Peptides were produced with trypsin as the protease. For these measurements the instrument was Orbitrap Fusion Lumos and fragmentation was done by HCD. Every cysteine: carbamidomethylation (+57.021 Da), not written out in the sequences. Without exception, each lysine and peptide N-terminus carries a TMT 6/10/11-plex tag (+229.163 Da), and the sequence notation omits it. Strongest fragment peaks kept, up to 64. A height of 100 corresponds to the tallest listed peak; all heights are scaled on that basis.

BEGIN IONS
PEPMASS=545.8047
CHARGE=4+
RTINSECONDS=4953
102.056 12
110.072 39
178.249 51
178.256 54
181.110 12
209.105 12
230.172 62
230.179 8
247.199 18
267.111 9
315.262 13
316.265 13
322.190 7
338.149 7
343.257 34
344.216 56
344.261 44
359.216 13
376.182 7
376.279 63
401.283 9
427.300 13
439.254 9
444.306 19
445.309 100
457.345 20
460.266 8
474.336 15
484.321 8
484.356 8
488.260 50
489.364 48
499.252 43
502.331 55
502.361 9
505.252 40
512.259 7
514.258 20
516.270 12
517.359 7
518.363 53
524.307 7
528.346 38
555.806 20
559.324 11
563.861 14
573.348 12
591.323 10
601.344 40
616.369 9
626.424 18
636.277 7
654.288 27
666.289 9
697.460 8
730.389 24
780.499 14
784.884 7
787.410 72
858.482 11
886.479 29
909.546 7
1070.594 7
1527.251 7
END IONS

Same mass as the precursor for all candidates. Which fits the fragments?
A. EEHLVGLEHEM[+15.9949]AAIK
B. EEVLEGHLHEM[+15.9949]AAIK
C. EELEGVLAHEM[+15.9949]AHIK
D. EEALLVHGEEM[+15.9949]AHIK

Which one? C, EELEGVLAHEM[+15.9949]AHIK. b and y ions matched to peaks: 4 for A, 6 for B, 13 for C and 6 for D.

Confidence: confident, 99%
Annotation: Imm-E at 102.056 | Imm-H at 110.072 | whole tag at 230.172 | LAH internal at 322.190 | AHE internal at 338.149 | b1 at 359.216 | y1 at 376.279 | a2 at 460.266 | b2 at 488.260 | y2 at 489.364 | y7(2+) at 555.806 | y8-CH4SO(2+) at 559.324 | a3 at 573.348 | y8(2+) at 591.323 | b3 at 601.344 | y3 at 626.424 | y4 at 697.460 | b4 at 730.389 | y5-CH4SO at 780.499 | b5 at 787.410 | a6 at 858.482 | b6 at 886.479 | y6-CH4SO at 909.546 | b8 at 1070.594